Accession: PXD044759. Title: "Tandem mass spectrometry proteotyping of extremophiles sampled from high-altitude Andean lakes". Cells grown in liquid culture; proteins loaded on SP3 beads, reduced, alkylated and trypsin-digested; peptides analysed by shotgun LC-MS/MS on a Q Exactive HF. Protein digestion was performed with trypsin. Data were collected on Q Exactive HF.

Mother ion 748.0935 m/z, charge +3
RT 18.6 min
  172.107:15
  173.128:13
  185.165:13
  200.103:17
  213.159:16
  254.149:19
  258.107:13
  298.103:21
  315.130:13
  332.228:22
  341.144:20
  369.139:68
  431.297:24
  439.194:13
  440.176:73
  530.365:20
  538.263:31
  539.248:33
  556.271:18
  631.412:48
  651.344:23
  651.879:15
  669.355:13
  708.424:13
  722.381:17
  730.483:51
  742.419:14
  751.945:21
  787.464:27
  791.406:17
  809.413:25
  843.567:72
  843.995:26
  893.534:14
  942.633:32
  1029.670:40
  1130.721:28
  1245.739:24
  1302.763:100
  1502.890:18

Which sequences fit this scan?
#1 QADAAVLASLGDTSVLVTVVGKK (prob. 0.99)

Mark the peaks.
1302.763 is y13; 440.176 is b5-NH3; 843.567 is y8; 369.139 is b4-NH3; 730.483 is y7; 631.412 is y6; 1029.670 is y10; 539.248 is b6-NH3; 942.633 is y9; 538.263 is b6-H2O; 1130.721 is y11; 787.464 is y16^2+; 843.995 is y17^2+; 809.413 is b9-H2O; 431.297 is y4; 1245.739 is y12; 651.344 is b7-H2O; 332.228 is y3; 298.103 is b3-NH3; 751.945 is y15^2+; 530.365 is y5; 1502.890 is y15; 556.271 is b6; 200.103 is b2; 722.381 is b8-H2O; 213.159 is VL internal; 172.107 is a2; 651.879 is y13^2+; 893.534 is y18^2+; 742.419 is precursor-NH3^3+; 258.107 is ADA internal; 315.130 is b3; 669.355 is b7; 708.424 is y14^2+; 439.194 is b5-H2O; 185.165 is VL-CO internal